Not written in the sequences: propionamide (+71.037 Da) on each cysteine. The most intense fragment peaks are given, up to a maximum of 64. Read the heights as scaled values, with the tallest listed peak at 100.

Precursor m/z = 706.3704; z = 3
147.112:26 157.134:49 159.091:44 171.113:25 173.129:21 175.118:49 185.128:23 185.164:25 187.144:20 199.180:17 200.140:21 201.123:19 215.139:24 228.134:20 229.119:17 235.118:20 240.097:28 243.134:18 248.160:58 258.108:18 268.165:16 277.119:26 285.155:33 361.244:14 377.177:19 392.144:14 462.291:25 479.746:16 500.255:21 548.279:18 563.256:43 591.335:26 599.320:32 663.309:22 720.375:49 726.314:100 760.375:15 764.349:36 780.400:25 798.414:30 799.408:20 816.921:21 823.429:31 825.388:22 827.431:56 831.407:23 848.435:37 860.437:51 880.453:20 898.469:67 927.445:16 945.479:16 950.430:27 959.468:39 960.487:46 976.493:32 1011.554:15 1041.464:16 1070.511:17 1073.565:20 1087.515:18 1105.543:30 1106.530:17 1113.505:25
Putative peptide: GLNISLW(diox)DLLHSEYVGLR
Conf.: strong
Elemental formula: C96H149N25O29 | Calculated mass: 2116.0953 Da | Bonds covered: 9 of 17 | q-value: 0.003 | Protein: Epiplakin 1 (EPPK1, A0A3Q1LMV9) | Location: 1463-1480 | Species: Bos taurus | Residues the ladder does not order: G1-L2, W7-L9, S12-L17
Peaks accounted for:
147.112 26 unassigned
157.134 49 unassigned
159.091 44 Imm-W
171.113 25 b2
173.129 21 unassigned
175.118 49 y1
185.128 23 unassigned
185.164 25 unassigned
187.144 20 unassigned
199.180 17 unassigned
200.140 21 unassigned
201.123 19 unassigned
215.139 24 unassigned
228.134 20 unassigned
229.119 17 unassigned
235.118 20 unassigned
240.097 28 unassigned
243.134 18 unassigned
248.160 58 unassigned
258.108 18 unassigned
268.165 16 unassigned
277.119 26 unassigned
285.155 33 b3
361.244 14 unassigned
377.177 19 unassigned
392.144 14 unassigned
462.291 25 unassigned
479.746 16 unassigned
500.255 21 unassigned
548.279 18 unassigned
563.256 43 unassigned
591.335 26 unassigned
599.320 32 unassigned
663.309 22 unassigned
720.375 49 unassigned
726.314 100 unassigned
760.375 15 y12^2+
764.349 36 unassigned
780.400 25 unassigned
798.414 30 b7-H2O
799.408 20 unassigned
816.921 21 y13^2+
823.429 31 y7
825.388 22 unassigned
827.431 56 unassigned
831.407 23 unassigned
848.435 37 unassigned
860.437 51 y14^2+
880.453 20 unassigned
898.469 67 unassigned
927.445 16 unassigned
945.479 16 unassigned
950.430 27 unassigned
959.468 39 unassigned
960.487 46 y8
976.493 32 unassigned
1011.554 15 unassigned
1041.464 16 unassigned
1070.511 17 unassigned
1073.565 20 y9
1087.515 18 unassigned
1105.543 30 unassigned
1106.530 17 unassigned
1113.505 25 unassigned
Another precursor seems to contribute: TPMGIVLDALEQQEETITK [z=3] - 147.112 (y1), 248.160 (y2), 361.244 (y3), 462.291 (y4), 500.255 (b5), 591.335 (y5), 599.320 (b6), 720.375 (y6), 827.431 (b8), 848.435 (y7), 898.469 (b9), 976.493 (y8), 1011.554 (b10)

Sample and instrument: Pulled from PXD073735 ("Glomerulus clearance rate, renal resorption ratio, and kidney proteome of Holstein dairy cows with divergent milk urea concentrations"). The sample was prepared from Bos taurus. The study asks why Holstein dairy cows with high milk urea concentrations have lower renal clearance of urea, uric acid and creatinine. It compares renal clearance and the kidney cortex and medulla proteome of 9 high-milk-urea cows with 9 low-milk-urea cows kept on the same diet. Digestion of the proteins employed trypsin. The instrument was Q Exactive HF.